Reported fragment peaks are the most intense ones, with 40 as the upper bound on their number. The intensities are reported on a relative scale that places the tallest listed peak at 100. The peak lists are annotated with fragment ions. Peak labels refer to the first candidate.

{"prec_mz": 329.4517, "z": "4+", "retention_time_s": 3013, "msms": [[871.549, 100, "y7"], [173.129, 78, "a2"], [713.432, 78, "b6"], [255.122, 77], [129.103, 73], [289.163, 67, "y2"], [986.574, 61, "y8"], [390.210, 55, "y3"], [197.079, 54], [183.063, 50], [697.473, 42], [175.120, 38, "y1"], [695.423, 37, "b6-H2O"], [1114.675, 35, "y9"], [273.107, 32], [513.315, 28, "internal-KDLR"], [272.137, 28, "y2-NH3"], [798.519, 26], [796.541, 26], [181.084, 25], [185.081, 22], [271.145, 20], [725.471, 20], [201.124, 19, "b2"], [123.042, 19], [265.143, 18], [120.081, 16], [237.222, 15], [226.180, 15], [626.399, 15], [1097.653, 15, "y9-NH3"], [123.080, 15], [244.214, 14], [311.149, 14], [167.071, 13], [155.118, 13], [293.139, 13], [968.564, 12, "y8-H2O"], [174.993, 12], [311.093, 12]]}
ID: TVKDLRLVTNR (99%)
Mods: none; Theoretical neutral mass: 1313.7779 Da; Intensity explained: 49%; Protein's organism: Homo sapiens; Residues whose order the peaks leave open: T1-V2, L5-R6, L7-V8

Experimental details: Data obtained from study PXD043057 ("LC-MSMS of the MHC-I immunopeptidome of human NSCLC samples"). Origin (species): Homo sapiens. Sample conditions: material: lung tumor tissue; clinical group: non-small cell lung carcinoma; extract: MHC class I immunoprecipitation (W6/32), eluted peptides. Enzyme: none (no digestion step). The peptides were measured on orbitrap.